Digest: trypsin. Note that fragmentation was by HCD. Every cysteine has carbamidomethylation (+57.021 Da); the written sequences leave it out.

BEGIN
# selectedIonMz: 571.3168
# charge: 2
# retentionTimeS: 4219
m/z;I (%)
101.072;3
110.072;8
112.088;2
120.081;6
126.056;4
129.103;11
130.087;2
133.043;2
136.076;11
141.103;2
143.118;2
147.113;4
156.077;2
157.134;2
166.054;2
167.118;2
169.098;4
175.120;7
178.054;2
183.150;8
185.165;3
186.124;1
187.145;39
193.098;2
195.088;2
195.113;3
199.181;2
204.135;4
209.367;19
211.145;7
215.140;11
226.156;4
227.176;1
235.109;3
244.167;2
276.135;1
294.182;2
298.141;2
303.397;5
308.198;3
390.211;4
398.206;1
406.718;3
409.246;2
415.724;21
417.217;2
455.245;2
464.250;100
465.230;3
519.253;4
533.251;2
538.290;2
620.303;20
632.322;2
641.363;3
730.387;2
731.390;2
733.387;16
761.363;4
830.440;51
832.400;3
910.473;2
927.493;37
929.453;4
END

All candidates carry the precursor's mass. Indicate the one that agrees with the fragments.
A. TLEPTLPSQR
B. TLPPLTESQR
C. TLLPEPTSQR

(B)
b and y ions matched to peaks: 5 for A, 11 for B and 5 for C.

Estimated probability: 99%
Assignments:
m/z 175.12: y1
m/z 390.21: y3
m/z 519.25: y4
m/z 620.30: y5
m/z 733.39: y6
m/z 830.44: y7
m/z 415.72: y7++
m/z 927.49: y8
m/z 464.25: y8++
m/z 215.14: b2
m/z 409.25: b4
m/z 406.72: y7-H2O++
m/z 910.47: y8-NH3
m/z 455.25: y8-H2O++
m/z 294.18: b3-H2O
m/z 187.15: a2
m/z 167.12: internal PP-CO
m/z 183.15: internal LP-CO
m/z 195.11: internal PP
m/z 211.15: internal LP
m/z 308.20: internal LPP
m/z 538.29: internal PPLTE
m/z 101.07: imm. Q
m/z 112.09: imm. R-NH3